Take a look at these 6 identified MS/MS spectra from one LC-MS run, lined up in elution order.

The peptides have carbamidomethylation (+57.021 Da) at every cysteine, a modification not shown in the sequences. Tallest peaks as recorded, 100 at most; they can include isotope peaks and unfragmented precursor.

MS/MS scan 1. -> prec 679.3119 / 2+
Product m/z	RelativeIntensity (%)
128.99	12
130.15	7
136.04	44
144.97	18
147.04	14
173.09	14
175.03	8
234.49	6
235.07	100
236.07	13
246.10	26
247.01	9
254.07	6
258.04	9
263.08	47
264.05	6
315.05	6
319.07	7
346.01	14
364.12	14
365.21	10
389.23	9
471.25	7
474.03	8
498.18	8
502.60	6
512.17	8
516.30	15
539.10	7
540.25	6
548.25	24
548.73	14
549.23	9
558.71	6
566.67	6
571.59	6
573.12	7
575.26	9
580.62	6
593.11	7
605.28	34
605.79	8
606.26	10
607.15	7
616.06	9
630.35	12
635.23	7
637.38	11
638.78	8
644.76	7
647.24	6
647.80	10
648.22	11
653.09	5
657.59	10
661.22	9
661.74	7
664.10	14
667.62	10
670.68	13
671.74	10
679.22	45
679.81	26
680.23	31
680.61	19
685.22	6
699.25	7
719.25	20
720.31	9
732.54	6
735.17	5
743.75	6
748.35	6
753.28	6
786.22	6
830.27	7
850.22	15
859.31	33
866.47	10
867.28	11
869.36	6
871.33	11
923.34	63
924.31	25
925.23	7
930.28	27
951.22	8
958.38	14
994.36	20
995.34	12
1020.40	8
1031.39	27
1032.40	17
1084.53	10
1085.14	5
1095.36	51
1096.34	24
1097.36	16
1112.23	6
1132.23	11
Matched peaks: {"147.04": "y1 +K", "246.10": "y2 +V", "605.28": "y5 +PM(ox)D", "719.25": "y6 +N", "923.34": "y8 +GM(ox)", "994.36": "y9 +A", "1095.36": "y10 +T", "548.25": "y10++", "263.08": "b2 +YV", "364.12": "b3 +T", "753.28": "b7", "850.22": "b8 +P", "1112.23": "b10 +M(ox)D", "128.99": "y1-H2O", "735.17": "b7-H2O", "235.07": "a2", "720.31": "y6 13C", "924.31": "y8 13C", "995.34": "y9 13C", "1096.34": "y10 13C"}
Peptide call: YVTAGM(ox)NPM(ox)DVK - very high, 99%
Explained intensity: 37%; Measured neutral mass: 1356.609 Da; Order not shown by the fragments: Y1-V2, G5-M6, M9-D10

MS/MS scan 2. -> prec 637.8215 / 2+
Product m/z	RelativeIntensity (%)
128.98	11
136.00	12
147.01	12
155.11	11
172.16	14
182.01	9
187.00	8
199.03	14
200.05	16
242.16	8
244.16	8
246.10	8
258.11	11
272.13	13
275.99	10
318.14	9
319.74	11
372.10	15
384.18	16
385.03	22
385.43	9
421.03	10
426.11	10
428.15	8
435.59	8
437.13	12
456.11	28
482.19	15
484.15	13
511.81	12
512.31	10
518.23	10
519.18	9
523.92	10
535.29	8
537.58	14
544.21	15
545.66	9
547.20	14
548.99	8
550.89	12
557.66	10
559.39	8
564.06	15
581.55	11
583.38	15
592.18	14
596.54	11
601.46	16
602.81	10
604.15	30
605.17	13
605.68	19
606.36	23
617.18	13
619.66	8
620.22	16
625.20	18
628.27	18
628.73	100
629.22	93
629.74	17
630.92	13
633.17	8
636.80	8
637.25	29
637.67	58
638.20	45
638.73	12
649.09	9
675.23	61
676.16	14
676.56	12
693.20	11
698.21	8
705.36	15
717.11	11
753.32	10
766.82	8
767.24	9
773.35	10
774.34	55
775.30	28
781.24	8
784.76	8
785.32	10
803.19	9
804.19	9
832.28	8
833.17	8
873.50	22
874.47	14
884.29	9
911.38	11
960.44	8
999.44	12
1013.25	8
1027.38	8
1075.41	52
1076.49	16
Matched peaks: {"275.99": "y2 +TR", "604.15": "y5 +QEA", "675.23": "y6 +A", "774.34": "y7 +V", "873.50": "y8 +V", "437.13": "y8++", "1075.41": "y10 +SD", "200.05": "b2 +QA", "999.44": "b10", "258.11": "y2-H2O", "428.15": "y8-H2O++", "182.01": "b2-H2O", "385.03": "b4-NH3", "484.15": "b5-NH3", "781.24": "b8-H2O", "628.73": "precursor-H2O++", "605.17": "y5 13C", "676.16": "y6 13C", "775.30": "y7 13C", "874.47": "y8 13C", "1076.49": "y10 13C"}
Peptide call: QASDVVAQEATR - very high, 99%
Explained intensity: 33%; Measured neutral mass: 1273.628 Da; Order not shown by the fragments: Q1-A2, S3-D4, Q8-A10, T11-R12

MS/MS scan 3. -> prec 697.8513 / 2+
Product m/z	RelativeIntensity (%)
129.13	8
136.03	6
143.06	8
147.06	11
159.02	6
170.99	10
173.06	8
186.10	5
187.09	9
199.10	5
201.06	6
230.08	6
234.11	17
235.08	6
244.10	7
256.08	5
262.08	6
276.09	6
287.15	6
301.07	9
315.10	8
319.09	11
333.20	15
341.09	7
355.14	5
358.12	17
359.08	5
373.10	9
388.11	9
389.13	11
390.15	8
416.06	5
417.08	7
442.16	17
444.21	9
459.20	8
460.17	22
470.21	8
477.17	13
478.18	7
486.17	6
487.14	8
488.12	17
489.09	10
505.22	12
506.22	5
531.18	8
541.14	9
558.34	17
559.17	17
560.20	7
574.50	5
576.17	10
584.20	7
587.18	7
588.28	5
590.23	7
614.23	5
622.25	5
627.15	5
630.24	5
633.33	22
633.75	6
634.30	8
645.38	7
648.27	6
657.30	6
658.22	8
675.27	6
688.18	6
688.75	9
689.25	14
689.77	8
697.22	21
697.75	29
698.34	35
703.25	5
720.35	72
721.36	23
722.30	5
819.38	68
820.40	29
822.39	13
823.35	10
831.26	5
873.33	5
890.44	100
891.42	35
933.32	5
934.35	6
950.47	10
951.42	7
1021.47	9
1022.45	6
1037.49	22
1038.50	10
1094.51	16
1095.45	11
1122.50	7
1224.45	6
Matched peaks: {"147.06": "y1 +K", "234.11": "y2 +S", "333.20": "y3 +V", "633.33": "y6 +SNV", "720.35": "y7 +S", "819.38": "y8 +V", "890.44": "y9 +A", "1037.49": "y10 +F", "1094.51": "y11 +G", "187.09": "b2 +AD", "301.07": "b3 +N", "358.12": "b4 +G", "505.22": "b5 +F", "576.17": "b6 +A", "675.27": "b7 +V", "129.13": "y1-H2O", "315.10": "y3-H2O", "703.25": "y7-NH3", "341.09": "b4-NH3", "487.14": "b5-H2O", "488.12": "b5-NH3", "558.34": "b6-H2O", "559.17": "b6-NH3", "657.30": "b7-H2O", "658.22": "b7-NH3", "831.26": "b9-H2O", "159.02": "a2", "477.17": "a5", "688.75": "precursor-H2O++", "359.08": "b4 13C", "506.22": "b5 13C", "560.20": "b6-NH3 13C", "721.36": "y7 13C", "820.40": "y8 13C", "891.42": "y9 13C", "1038.50": "y10 13C", "1095.45": "y11 13C"}
Peptide call: ADNGFAVSSNVVSK - very high, 99%
Explained intensity: 55%; Measured neutral mass: 1393.688 Da; Order not shown by the fragments: A1-D2, S9-V11

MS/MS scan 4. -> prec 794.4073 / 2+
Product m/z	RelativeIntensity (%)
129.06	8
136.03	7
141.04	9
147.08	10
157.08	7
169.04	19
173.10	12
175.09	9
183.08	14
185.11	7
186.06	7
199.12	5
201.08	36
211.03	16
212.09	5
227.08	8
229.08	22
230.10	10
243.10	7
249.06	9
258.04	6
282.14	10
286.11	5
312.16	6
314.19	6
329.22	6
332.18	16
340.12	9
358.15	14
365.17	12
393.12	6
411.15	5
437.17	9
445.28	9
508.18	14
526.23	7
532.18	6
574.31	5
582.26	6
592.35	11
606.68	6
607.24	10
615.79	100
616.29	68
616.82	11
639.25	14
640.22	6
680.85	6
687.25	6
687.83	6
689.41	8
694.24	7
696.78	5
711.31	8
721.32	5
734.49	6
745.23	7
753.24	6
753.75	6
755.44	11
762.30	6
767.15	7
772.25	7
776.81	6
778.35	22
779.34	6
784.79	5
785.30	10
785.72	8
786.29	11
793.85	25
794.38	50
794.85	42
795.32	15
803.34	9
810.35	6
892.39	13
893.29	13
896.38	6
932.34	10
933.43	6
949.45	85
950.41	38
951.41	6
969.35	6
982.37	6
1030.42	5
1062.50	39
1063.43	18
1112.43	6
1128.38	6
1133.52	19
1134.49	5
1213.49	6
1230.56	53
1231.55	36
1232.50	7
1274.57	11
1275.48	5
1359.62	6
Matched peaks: {"147.08": "y1 +K", "332.18": "y3 +GQ", "445.28": "y4 +L", "592.35": "y5 +F", "721.32": "y6 +E", "778.35": "y7 +G", "892.39": "y8 +N", "949.45": "y9 +G", "1062.50": "y10 +L", "1133.52": "y11 +A", "1230.56": "y12 +P", "615.79": "y12++", "1359.62": "y13 +E", "229.08": "b2 +EV", "358.15": "b3 +E", "526.23": "b5 +PA", "639.25": "b6 +L", "810.35": "b8 +GN", "129.06": "y1-H2O", "258.04": "y2-NH3", "314.19": "y3-H2O", "574.31": "y5-H2O", "932.34": "y9-NH3", "1213.49": "y12-NH3", "211.03": "b2-H2O", "340.12": "b3-H2O", "437.17": "b4-H2O", "508.18": "b5-H2O", "201.08": "a2", "785.30": "precursor-H2O++", "640.22": "b6 13C", "779.34": "y7 13C", "933.43": "y9-NH3 13C", "950.41": "y9 13C", "1063.43": "y10 13C", "1134.49": "y11 13C", "1231.55": "y12 13C"}
Peptide call: EVEPALGNGEFLGQK - very high, 99%
Explained intensity: 52%; Measured neutral mass: 1586.800 Da; Order not shown by the fragments: E1-V2, G13-Q14

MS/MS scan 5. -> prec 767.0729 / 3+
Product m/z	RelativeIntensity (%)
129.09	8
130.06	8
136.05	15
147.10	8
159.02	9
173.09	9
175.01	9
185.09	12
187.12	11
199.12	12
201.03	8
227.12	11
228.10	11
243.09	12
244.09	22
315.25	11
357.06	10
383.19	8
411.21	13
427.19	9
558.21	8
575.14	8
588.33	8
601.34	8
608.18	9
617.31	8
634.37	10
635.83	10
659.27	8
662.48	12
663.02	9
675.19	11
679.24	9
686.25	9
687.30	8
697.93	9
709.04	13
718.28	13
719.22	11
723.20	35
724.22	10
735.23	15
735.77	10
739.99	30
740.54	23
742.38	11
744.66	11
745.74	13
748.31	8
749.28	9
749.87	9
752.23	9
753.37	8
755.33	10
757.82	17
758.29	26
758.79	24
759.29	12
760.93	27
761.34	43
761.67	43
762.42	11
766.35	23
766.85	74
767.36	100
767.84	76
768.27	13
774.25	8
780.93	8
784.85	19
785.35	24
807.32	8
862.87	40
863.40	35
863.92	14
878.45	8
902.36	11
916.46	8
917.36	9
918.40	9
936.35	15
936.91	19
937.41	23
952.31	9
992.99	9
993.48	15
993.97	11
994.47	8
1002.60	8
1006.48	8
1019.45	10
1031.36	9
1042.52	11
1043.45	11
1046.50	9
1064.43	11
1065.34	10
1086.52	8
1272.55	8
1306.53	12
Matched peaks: {"147.10": "y1 +K", "244.09": "y2 +P", "357.06": "y3 +L", "686.25": "y6 +EAE", "785.35": "y7 +V", "697.93": "y13++", "784.85": "y15++ +SS", "862.87": "y17++ +GV", "936.91": "y18++ +M(ox)", "993.48": "y19++ +I", "1042.52": "y20++ +V", "315.25": "b3 +QSV", "758.29": "b15++", "807.32": "b16++ +V", "129.09": "y1-H2O", "130.06": "y1-NH3", "227.12": "y2-NH3", "199.12": "b2-NH3", "411.21": "b4-NH3", "761.34": "precursor-H2O+++"}
Peptide call: QSVIM(ox)GVSSGIGRPEVEAELPK - very high, 99%
Explained intensity: 21%; Measured neutral mass: 2298.197 Da; Order not shown by the fragments: Q1-S2, G6-V7, G10-E15, E17-E19

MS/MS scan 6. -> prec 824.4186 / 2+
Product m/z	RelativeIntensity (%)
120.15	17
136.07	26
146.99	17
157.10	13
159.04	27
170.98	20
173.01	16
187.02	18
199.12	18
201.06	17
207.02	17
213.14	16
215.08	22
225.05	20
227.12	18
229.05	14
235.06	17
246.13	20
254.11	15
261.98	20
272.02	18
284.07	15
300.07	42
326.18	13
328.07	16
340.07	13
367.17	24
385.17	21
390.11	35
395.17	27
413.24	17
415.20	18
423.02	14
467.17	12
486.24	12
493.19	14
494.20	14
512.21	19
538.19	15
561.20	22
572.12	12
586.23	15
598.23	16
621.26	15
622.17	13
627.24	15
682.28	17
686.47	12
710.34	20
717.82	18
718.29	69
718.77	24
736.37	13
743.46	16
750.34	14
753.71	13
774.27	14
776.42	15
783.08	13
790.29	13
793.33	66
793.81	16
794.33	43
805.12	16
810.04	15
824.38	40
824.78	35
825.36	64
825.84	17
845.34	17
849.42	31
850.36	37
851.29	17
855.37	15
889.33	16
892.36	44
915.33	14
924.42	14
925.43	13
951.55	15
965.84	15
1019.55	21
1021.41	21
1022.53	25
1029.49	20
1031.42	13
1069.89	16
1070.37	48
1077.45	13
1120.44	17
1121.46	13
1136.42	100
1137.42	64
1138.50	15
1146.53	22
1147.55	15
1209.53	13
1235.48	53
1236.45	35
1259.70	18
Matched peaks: {"246.13": "y2 +AR", "621.26": "y5 +EFV", "736.37": "y6 +D", "793.33": "y7 +G", "892.36": "y8 +V", "1021.41": "y9 +E", "1136.42": "y10 +D", "1235.48": "y11 +V", "300.07": "b3 +ELG", "413.24": "b4 +L", "512.21": "b5 +V", "627.24": "b6 +D", "855.37": "b8 +EV", "229.05": "y2-NH3", "718.29": "y6-H2O", "225.05": "b2-H2O", "395.17": "b4-H2O", "215.08": "a2", "272.02": "a3", "385.17": "a4", "120.15": "imm. F", "1137.42": "y10 13C", "1236.45": "y11 13C"}
Peptide call: ELGLVDEVGDEFVAR - very high, 99%
Explained intensity: 34%; Measured neutral mass: 1646.823 Da; Order not shown by the fragments: E1-G3, E11-V13, A14-R15

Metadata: Digest: trypsin. Acquisition instrument: Orbitrap Fusion. Fragment tolerance: 0.5 m/z.